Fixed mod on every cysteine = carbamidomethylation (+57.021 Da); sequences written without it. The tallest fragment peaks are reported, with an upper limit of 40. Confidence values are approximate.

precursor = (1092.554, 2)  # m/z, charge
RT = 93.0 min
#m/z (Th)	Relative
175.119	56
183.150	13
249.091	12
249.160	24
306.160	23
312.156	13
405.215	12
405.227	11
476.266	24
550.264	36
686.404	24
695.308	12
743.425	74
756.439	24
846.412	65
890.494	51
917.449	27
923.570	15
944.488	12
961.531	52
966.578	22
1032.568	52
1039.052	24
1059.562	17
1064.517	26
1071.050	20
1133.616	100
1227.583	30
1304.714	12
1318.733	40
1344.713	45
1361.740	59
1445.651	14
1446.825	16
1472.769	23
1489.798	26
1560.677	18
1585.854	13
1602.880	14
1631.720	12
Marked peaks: 175.119 = y1+, 306.160 = y2+, 405.227 = y3+, 476.266 = y4+, 686.404 = y6+, 743.425 = y7+, 890.494 = y8+, 961.531 = y9+, 1032.568 = y10+, 1133.616 = y11+, 1304.714 = y12+, 1361.740 = y13+, 1489.798 = y14+, 1602.880 = y15+, 695.308 = b6+, 1344.713 = y13-NH3+, 1472.769 = y14-NH3+, 1585.854 = y15-NH3+, 846.412 = b16-NH3++, 249.091 = int(TM[Oxidation])
Best hit: GFETM[Oxidation]LQGK[Carbamyl]TAAFGPIAVMR
Confidence in the match: 0.90
Explained intensity: 64%
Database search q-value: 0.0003
Neutral mass: 2183.093 Da
Order taken from the database: G1-M5, P15-I16

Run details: Sample species: Methanococcus maripaludis. Sample conditions: strain: JJ (DSM 2067); genome: CP026606; material: cells; medium: McSe medium. The peptides result from digestion with trypsin. Fragmentation was carried out by HCD, with Q Exactive as the instrument.